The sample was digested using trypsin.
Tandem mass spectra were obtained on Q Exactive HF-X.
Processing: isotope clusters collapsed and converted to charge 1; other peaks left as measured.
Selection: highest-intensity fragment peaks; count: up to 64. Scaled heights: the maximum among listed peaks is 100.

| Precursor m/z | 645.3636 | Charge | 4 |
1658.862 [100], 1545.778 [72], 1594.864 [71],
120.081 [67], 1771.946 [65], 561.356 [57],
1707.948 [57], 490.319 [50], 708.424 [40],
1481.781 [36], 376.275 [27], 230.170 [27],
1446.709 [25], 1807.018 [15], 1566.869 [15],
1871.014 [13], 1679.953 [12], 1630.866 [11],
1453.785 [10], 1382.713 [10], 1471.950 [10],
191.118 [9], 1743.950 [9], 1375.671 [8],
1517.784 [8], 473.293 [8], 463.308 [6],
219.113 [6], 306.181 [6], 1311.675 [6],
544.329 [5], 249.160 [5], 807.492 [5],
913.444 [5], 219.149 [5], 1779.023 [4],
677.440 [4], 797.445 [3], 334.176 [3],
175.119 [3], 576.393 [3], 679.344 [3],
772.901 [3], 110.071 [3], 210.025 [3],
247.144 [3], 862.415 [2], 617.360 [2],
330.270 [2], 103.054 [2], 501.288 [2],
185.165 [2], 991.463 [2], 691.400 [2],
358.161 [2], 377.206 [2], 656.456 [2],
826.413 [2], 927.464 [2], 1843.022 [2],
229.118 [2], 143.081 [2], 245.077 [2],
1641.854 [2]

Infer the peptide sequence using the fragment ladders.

From precursor m/z 645.3636 and charge 4+, the neutral mass comes to 2577.425 Da.

With water plus a proton (19.018) as the starting point, the y ladder from the C-terminus reads:
y1 376.275: +357.257 = K(+229.16)
y2 490.319: +114.044 = N
y3 561.356: +71.037 = A
y4 708.424: +147.068 = F
y5 807.492: +99.068 = V
Final y -> MH+: 1770.94 = an open gap

Stepping through the b ions from the N-terminus, beginning from a proton (1.007):
b1 377.206: +376.199 = M(+15.99) with the terminal +229.16
b 862.415: +485.209 = an open gap
b 991.463: +129.048 = E
b 1375.671: +384.208 = an open gap
b 1446.709: +71.038 = A
b 1545.778: +99.069 = V
b 1658.862: +113.084 = L/I
b 1771.946: +113.084 = L/I
b 1871.014: +99.068 = V

Putting the steps together: (tmt)-M(ox)<485.209>E<384.208>AVLLVFANK(tmt). This is not a full sequence. Mass does not tell L from I, so L stands for either.

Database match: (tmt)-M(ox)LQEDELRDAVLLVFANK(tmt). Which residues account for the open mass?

LQED weighs 485.212, for the gap of 485.209.
LRD weighs 384.212, for the gap of 384.208.
Its calculated mass is 2577.424 Da, and the precursor gives 2577.425.

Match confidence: 99%
Peaks accounted for: {"b12": 1658.862, "b11": 1545.778, "b12-CH4SO": 1594.864, "F immonium": 120.081, "b13": 1771.946, "y3": 561.356, "b13-CH4SO": 1707.948, "y2": 490.319, "y4": 708.424, "b11-CH4SO": 1481.781, "y1": 376.275, "tag ion": 230.170, "b10": 1446.709, "b14-CH4SO": 1807.018, "b14": 1871.014, "a12": 1630.866, "b10-CH4SO": 1382.713, "internal-FA-CO": 191.118, "a13": 1743.950, "b9": 1375.671, "a11": 1517.784, "y2-NH3": 473.293, "internal-FA": 219.113, "b9-CH4SO": 1311.675, "y3-NH3": 544.329, "y5": 807.492, "internal-VF-CO": 219.149, "internal-VF": 247.144, "b5": 862.415, "b6": 991.463, "y4-NH3": 691.400, "internal-DEL": 358.161, "b1": 377.206, "b6-CH4SO": 927.464, "a14": 1843.022, "internal-ED": 245.077}